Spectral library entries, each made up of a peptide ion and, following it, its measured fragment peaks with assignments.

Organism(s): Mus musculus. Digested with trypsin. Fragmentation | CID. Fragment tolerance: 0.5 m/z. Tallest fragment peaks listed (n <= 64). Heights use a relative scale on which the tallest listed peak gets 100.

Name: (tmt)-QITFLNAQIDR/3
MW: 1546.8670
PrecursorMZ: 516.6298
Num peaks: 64
175.10 4 y1
228.15 5
266.18 4
286.66 6
290.10 19 y2
301.84 7
351.07 18
351.81 4
358.65 16 y6^2
359.30 4
360.19 9 b4^2
375.15 3
376.11 4
403.18 43 y3
406.65 5
415.23 16 y7^2
416.11 7
416.83 84 b5^2
471.10 9 b2
472.22 3 b2 iso1
473.79 36 b6^2
475.74 5
480.39 8
481.96 37
488.56 6 y8^2
489.21 5
490.32 3
492.35 3
495.62 14
496.74 3
498.22 7
499.29 90
501.58 9
502.96 3
505.04 19
506.39 4
507.23 8
508.10 6
509.31 85 b7^2
510.79 100 prec-H2O^3
531.07 32 y4
532.14 12 y4 iso1
554.19 4 b3-H2O
564.67 11
572.18 12 b3
573.14 17 b8^2
577.60 3
585.26 3
586.50 3
602.07 26 y5
603.17 6 y5 iso1
621.15 6
629.81 40 b9^2
687.42 7 b10^2
699.19 17 y6-NH3
716.17 52 y6
717.19 12 y6 iso1
719.14 51 b4
720.12 12 b4 iso1
812.17 4
829.12 3
832.34 13 b5
833.24 4 b5 iso1
946.20 4
Posterior probability: 99%

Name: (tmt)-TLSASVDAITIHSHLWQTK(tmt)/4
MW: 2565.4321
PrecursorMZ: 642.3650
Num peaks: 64
376.23 22 y1
387.27 10
394.79 11
396.28 12
443.98 18
452.01 9
452.75 11
477.30 52 y2
478.41 11 y2 iso1
487.88 38
493.95 14
531.38 15 b3
544.44 9 b9^2
555.38 57 y12^3 or b14^3
564.75 14
585.78 15
587.45 32
592.82 28
593.68 19
594.64 22
602.30 13 b4
605.30 46 y3
606.38 12 y3 iso1
614.01 9
614.65 12
615.85 14
621.14 11
621.80 16
624.34 30
625.03 41
626.03 11
626.76 9
628.78 55
630.71 25
632.10 18
633.51 92 y8^2
634.37 16
636.27 13
654.71 45
671.20 20
680.89 10
687.93 10
689.21 31 b5
690.07 34 y9^2
692.59 10
697.49 100 b17^3
723.64 12
725.17 17
731.36 54
740.12 50
740.88 74 y10^2
763.29 19 b13^2
788.81 14
791.58 12 y4
796.94 42 y11^2
797.76 8
823.42 12
831.87 30 b14^2
832.83 32 y12^2
888.49 61 b15^2
889.98 63 y13^2
903.39 21 b7
974.30 21
981.42 8 b16^2
Posterior probability: 99%